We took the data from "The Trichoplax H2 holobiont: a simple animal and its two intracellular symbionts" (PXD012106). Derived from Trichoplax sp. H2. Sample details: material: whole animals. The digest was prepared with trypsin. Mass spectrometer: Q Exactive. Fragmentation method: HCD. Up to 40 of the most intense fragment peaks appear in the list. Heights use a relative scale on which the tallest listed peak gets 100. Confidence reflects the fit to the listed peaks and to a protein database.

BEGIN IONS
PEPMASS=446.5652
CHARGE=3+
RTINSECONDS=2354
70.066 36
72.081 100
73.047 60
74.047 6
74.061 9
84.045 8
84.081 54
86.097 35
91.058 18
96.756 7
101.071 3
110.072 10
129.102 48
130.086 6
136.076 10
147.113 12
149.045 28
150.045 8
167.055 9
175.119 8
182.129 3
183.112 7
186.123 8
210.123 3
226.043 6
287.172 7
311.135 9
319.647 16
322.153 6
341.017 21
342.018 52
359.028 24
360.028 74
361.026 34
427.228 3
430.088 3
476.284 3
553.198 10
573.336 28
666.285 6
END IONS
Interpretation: GDHDQIVPSGGKK (confidence 90%)
Modifications: none
Calculated monoisotopic mass: 1336.6735 Da
Error: +0.2 ppm
Matched intensity: 47%
Bond coverage: 5 of 12
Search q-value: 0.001
From protein: Mitogen-activated protein kinase kinase kinase kinase (TRIADDRAFT_51772, B3RKU7)
Residues: 664-676
Measured neutral mass: 1336.674 Da
Assigned peaks: 72.081 immonium V | 84.081 immonium K-NH3 | 129.102 y1-H2O | 70.066 immonium P | 86.097 immonium L/I | 573.336 y6 | 147.113 y1 | 110.072 immonium H | 553.198 b5 | 74.061 y1^2+ | 84.045 immonium Q-NH3 | 287.172 y6^2+ | 666.285 b6 | 130.086 y1-NH3 | 427.228 internal-PSGGK | 476.284 y5 | 101.071 immonium Q